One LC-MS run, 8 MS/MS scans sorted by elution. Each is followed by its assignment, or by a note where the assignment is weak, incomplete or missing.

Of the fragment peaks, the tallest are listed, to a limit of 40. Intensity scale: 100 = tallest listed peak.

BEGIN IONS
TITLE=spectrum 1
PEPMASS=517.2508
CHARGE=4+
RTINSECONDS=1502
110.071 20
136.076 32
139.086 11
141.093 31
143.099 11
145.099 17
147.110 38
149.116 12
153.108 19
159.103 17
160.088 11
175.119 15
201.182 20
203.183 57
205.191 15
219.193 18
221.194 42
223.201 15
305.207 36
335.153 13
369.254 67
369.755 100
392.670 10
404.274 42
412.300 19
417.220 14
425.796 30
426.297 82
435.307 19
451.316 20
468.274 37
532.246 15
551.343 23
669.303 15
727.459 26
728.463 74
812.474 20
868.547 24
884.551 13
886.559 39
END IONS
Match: unassigned

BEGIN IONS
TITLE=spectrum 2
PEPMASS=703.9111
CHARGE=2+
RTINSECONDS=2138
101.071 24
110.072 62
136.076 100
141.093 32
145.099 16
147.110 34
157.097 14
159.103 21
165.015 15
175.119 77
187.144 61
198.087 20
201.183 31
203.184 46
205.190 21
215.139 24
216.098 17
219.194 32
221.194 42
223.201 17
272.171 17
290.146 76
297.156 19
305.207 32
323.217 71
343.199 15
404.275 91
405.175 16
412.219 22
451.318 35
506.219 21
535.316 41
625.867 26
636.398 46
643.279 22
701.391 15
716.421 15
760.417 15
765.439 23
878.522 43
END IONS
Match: TIQSVLEGQK(+304.21) - very high
Ion assignments: 187.144 -> a2, 636.398 -> y3, 878.522 -> y5, 451.318 -> y1, 101.071 -> imm. Q, 215.139 -> b2, 765.439 -> y4, 412.219 -> b4-18, 343.199 -> b3

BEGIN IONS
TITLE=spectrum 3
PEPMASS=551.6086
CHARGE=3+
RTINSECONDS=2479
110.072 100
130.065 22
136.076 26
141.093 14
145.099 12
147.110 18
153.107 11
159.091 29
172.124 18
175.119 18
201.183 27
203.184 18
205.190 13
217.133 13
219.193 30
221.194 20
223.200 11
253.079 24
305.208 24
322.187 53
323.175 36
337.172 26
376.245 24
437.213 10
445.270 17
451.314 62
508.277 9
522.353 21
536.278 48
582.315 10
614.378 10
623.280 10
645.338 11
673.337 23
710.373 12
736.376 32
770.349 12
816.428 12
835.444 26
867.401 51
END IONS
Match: (+304.21)-AC(+57.02)HLPFADDFR - very high
Ion assignments: 110.072 -> imm. H, 322.187 -> y2, 867.401 -> y7, 536.278 -> b2, 337.172 -> b3^2, 376.245 -> b1, 673.337 -> b3, 175.119 -> y1, 770.349 -> y6, 645.338 -> a3, 623.280 -> y5, 437.213 -> y3, 508.277 -> a2

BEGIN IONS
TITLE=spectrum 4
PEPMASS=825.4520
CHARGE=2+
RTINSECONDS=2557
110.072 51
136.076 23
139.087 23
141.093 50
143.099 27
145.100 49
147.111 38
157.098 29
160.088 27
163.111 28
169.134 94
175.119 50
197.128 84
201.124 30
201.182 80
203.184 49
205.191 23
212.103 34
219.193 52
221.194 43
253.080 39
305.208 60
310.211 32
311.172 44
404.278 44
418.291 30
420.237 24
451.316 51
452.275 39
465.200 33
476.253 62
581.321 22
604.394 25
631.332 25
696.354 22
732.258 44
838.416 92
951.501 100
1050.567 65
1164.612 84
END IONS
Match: (+304.21)-TGSSSNLVNPVLSA - very low or (+304.21)-TGSSSNIVNPVLSA - very low
I/L variants: identical fragment masses.
Ion assignments, taking the likeliest candidate: 951.501 -> b7, 838.416 -> b6, 1164.612 -> b9, 1050.567 -> b8

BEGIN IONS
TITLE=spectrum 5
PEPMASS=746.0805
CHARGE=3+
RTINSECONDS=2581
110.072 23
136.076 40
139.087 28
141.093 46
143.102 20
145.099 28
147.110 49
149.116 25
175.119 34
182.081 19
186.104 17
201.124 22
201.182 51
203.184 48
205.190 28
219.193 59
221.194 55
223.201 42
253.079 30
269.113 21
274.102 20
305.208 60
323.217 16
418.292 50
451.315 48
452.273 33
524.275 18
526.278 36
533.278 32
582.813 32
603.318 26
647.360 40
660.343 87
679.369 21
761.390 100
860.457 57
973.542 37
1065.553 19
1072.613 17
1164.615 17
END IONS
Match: MK(+304.21)DITGDVVLVTGGGSGIGR - high
Ion assignments: 761.390 -> y9, 660.343 -> y8, 860.457 -> y10, 973.542 -> y11, 175.119 -> y1, 582.813 -> b8^2, 533.278 -> b7^2, 603.318 -> y7, 679.369 -> b3, 274.102 -> int TGD, 1065.553 -> b7, 524.275 -> b7-18^2, 1164.615 -> b8, 1072.613 -> y12

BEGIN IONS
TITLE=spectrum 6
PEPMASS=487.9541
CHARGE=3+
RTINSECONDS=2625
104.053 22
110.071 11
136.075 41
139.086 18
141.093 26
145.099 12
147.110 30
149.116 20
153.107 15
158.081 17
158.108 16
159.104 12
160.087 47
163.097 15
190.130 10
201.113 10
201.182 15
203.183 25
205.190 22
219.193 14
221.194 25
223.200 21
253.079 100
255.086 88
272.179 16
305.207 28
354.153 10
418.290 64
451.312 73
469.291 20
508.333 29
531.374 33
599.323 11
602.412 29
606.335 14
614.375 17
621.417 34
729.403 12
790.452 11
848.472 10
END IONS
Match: (+304.21)-ILAMDYK(+304.21) - very high
Ion assignments: 451.312 -> y1, 418.290 -> b1, 136.075 -> imm. Y, 531.374 -> b2, 602.412 -> b3, 305.207 -> tag ion, 104.053 -> imm. M, 614.375 -> y2, 729.403 -> y3, 848.472 -> b5

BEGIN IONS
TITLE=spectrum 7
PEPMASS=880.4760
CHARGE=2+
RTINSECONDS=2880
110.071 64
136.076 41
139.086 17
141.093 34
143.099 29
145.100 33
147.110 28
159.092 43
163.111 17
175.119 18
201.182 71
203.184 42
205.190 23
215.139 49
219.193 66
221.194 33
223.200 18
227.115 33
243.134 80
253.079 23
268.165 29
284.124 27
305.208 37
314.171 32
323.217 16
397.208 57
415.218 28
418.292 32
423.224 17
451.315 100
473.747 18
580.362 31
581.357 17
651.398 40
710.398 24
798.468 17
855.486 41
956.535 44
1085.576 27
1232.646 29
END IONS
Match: LEATLFETGFAEK(+304.21) - very high
Ion assignments: 451.315 -> y1, 243.134 -> b2, 397.208 -> b4-18, 215.139 -> a2, 956.535 -> y6, 855.486 -> y5, 651.398 -> y3, 314.171 -> b3, 580.362 -> y2, 1232.646 -> y8, 415.218 -> b4, 1085.576 -> y7, 798.468 -> y4

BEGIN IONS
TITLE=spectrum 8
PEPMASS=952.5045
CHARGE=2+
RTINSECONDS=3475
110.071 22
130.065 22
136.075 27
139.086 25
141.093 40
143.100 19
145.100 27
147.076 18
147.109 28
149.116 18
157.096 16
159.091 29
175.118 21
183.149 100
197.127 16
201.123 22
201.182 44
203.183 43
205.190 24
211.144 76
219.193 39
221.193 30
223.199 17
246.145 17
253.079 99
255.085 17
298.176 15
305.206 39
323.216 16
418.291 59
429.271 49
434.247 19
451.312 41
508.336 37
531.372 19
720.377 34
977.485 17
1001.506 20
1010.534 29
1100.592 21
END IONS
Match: (+304.21)-ETGQWANLDGVPISL - low
Ion assignments: 429.271 -> y4, 720.377 -> b4, 159.091 -> imm. W, 201.123 -> y2-18, 434.247 -> b1, 977.485 -> b6

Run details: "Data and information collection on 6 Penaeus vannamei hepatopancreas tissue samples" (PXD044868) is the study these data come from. Origin (species): Penaeus vannamei. Shrimp (Penaeus vannamei) were injected with dsRNA against interferon regulatory factor (PvIRF) or control EGFP dsRNA, then infected with white spot syndrome virus 12 h later. Hepatopancreas was collected 12 h after infection, pooled into three subgroups per group, and profiled by iTRAQ quantitative proteomics. Peptides were produced with trypsin as the protease. The experiment used Q Exactive HF as its mass spectrometer.